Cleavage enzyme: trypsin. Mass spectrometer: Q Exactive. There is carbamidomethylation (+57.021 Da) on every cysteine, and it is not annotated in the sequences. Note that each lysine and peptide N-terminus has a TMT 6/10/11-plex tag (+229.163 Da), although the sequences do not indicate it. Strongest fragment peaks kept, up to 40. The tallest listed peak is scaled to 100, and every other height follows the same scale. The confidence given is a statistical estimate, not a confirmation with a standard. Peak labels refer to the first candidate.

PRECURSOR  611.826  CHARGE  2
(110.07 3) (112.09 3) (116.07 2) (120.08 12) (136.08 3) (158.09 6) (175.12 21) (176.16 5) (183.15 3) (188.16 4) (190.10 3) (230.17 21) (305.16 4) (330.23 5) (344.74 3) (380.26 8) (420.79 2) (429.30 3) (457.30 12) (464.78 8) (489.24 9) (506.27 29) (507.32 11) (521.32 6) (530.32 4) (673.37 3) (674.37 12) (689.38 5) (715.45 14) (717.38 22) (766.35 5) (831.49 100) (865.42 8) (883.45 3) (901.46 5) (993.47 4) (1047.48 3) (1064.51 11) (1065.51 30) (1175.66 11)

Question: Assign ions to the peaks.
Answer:
- 112.09: imm R-NH3
- 120.08: imm F
- 158.09: y1-NH3
- 175.12: y1
- 230.17: cleaved tag
- 305.16: y2-NH3
- 330.23: a1
- 429.30: a2
- 457.30: b2
- 489.24: y4-NH3
- 506.27: y4
- 689.38: a4
- 717.38: b4
- 766.35: y6
- 865.42: y7
- 883.45: b6-H2O
- 901.46: b6

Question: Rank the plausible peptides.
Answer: QVMEPSFR
Certainty: almost certain, 99%